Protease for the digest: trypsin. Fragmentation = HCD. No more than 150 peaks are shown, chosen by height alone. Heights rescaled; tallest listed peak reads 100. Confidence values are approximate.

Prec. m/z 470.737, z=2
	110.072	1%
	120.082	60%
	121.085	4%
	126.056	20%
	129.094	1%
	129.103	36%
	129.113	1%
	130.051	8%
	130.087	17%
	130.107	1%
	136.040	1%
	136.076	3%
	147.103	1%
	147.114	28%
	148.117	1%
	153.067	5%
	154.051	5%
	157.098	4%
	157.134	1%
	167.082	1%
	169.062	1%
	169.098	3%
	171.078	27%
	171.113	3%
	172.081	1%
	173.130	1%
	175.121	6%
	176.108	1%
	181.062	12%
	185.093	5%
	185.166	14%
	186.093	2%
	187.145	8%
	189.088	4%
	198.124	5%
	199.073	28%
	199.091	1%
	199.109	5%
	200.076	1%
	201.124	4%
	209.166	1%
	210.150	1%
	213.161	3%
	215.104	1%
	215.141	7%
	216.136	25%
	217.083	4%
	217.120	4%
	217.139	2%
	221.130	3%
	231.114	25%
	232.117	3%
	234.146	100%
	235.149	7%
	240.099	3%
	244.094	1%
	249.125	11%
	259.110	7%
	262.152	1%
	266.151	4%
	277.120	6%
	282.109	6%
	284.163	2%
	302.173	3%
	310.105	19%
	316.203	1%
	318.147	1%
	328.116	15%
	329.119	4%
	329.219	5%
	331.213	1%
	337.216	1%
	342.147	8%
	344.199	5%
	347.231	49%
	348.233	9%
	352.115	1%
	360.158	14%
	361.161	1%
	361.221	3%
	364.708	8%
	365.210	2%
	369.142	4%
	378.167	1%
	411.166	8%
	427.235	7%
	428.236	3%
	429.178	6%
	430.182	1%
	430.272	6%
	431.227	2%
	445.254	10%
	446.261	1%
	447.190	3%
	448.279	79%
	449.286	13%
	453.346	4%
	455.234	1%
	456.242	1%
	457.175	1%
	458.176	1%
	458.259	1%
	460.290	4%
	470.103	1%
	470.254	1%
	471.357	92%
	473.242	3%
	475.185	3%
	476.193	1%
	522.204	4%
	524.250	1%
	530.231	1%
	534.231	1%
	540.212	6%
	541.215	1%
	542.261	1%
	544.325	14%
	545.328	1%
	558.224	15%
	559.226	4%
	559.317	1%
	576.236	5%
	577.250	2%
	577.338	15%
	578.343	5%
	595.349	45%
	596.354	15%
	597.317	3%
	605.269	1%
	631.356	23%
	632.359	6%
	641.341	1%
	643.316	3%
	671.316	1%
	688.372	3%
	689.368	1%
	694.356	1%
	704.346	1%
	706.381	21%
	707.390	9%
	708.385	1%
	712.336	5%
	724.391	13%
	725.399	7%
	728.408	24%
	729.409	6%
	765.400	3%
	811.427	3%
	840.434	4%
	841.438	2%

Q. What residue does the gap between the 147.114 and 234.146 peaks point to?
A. The spacing of 87.032 matches serine (S), whose residue mass is 87.032.

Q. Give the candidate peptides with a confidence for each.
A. ESQ[Deamidated]FTLSK
Estimated confidence: 0.99

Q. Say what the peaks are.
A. [(234.146, "y2"), (448.279, "y4"), (120.082, "imm. F"), (347.231, "y3"), (595.349, "y5"), (129.103, "y1-H2O"), (199.073, "b2-H2O"), (147.114, "y1"), (231.114, "FT-H2O internal"), (216.136, "y2-H2O"), (706.381, "y6-H2O"), (130.087, "y1-NH3"), (328.116, "b3-H2O"), (596.354, "y5 M+1"), (577.338, "y5-H2O"), (360.158, "Q[Deamidated]FT-H2O internal"), (449.286, "y4 M+1"), (724.391, "y6"), (249.125, "FT internal"), (348.233, "y3 M+1"), (707.390, "y6-H2O M+1"), (187.145, "TL-CO internal"), (215.141, "TL internal"), (725.399, "y6 M+1"), (235.149, "y2 M+1"), (277.120, "Q[Deamidated]F internal"), (430.272, "y4-H2O"), (576.236, "b5-H2O"), (329.219, "y3-H2O"), (578.343, "y5-H2O M+1"), (189.088, "a2"), (217.120, "y2-NH3"), (201.124, "LS internal"), (121.085, "imm. F M+1"), (217.083, "b2"), (329.119, "b3-H2O M+1"), (221.130, "FT-CO internal"), (232.117, "FT-H2O internal M+1"), (811.427, "y7"), (302.173, "TLS internal"), (475.185, "b4-H2O"), (217.139, "y2-H2O M+1"), (284.163, "TLS-H2O internal"), (173.130, "LS-CO internal"), (148.117, "y1 M+1"), (200.076, "b2-H2O M+1"), (378.167, "Q[Deamidated]FT internal"), (361.161, "Q[Deamidated]FT-H2O internal M+1")]

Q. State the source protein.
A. General transcription factor IIH subunit 3 (GTF2H3, Q13889), residues 29 to 36.

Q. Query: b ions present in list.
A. b2.

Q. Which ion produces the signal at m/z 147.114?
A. m/z 147.114 is y1: the last residue (K), charge 1+.

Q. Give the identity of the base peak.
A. The peak at m/z 234.146 belongs to y2, i.e. the last 2 residues (SK), charge 1+.